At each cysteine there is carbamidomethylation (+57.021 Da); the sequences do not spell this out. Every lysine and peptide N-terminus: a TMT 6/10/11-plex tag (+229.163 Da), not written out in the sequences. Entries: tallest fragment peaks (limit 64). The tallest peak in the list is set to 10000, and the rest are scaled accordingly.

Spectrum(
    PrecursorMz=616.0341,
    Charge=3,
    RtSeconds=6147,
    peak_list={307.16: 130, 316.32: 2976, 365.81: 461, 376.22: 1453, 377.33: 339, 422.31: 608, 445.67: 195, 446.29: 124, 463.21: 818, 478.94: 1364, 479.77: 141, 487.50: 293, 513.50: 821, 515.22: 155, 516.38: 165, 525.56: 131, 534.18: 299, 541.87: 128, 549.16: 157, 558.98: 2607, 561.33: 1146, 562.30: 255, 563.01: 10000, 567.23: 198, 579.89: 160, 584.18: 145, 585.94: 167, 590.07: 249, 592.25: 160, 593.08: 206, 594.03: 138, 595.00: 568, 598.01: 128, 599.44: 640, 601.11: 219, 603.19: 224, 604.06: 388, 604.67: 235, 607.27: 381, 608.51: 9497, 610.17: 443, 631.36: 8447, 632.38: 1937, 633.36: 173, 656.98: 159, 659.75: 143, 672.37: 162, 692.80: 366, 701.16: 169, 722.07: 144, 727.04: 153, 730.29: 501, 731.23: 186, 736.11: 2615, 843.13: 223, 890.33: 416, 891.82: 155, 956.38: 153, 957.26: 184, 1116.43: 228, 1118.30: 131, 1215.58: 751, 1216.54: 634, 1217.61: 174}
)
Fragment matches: y1+ +K at 376.22, y2+ +S at 463.21, y3+ +A at 534.18, y4+ +P at 631.36, y4++ at 316.32, y5+ +V at 730.29, y5++ at 365.81, y6+ +C at 890.33, b7++ at 422.31, b8++ +L at 478.94, b9+ +C at 1116.43, b9++ at 558.98, b10+ +V at 1215.58, b10++ at 608.51, b13++ +PAS at 736.11, b10-H2O++ at 599.44, y1+ 13C at 377.33, y4+ 13C at 632.38, y5+ 13C at 731.23, b10+ 13C at 1216.54
Sequence: TALSVAALCVPASK [high, 99%]
PTMs: only the fixed ones | Calculated mass: 1845.0800 Da | Mass error: +0.3 ppm | Explained intensity: 64% | Bonds covered: 7 of 13 | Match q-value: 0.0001 | Protein: Ankyrin repeat domain 50 (Ankrd50, F7BE84) | Taxon: Mus musculus | Precursor neutral mass: 1845.080 Da

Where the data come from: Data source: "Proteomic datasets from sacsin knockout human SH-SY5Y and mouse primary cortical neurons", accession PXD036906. Organism(s): Mus musculus. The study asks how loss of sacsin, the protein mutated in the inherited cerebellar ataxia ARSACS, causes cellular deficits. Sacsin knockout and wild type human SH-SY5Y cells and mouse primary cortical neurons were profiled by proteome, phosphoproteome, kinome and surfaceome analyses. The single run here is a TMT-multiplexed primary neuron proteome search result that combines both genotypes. Digested with trypsin. Fragmentation: CID. Fragments were measured at unit resolution, so match them within 0.5 m/z.